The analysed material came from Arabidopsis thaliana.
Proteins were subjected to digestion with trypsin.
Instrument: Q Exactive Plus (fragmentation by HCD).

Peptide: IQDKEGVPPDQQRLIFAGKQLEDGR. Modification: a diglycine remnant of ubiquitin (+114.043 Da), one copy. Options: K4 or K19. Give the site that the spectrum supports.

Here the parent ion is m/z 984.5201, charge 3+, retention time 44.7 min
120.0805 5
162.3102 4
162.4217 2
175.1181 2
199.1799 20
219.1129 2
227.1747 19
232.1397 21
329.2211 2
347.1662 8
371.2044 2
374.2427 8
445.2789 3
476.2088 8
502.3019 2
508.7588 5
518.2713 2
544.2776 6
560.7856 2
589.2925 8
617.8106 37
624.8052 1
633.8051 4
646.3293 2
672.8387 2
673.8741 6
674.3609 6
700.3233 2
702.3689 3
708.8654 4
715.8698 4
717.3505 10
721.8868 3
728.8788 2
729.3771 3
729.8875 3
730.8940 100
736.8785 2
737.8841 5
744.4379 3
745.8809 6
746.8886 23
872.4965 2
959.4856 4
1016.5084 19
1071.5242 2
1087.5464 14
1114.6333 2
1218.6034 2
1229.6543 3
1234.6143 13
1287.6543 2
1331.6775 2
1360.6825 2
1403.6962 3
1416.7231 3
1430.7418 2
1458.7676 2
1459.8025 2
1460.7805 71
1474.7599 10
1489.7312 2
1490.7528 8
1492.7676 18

The modification lies on K19, hence IQDKEGVPPDQQRLIFAGK[GG]QLEDGR. K19 fits y10^2+ at 617.8106, y12^2+ at 730.8940 and y12 at 1460.7805; the alternative, K4, fails to.

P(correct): 99%
Assigned peaks: imm. F at 120.0805, y1 at 175.1181, int LI-CO at 199.1799, int FA at 219.1129, int LI at 227.1747, y2 at 232.1397, y3 at 347.1662, int K[GG]Q at 371.2044, int LIF at 374.2427, int LIFA at 445.2789, y4 at 476.2088, y8^2+ at 508.7588, int FAGK[GG] at 518.2713, y9^2+ at 544.2776, y5 at 589.2925, y10^2+ at 617.8106, y6-NH3 at 700.3233, y6 at 717.3505, y12-H2O^2+ at 721.8868, y12^2+ at 730.8940, y7 at 959.4856, y8 at 1016.5084, y9 at 1087.5464, b21-H2O^2+ at 1229.6543, y10 at 1234.6143, y12 at 1460.7805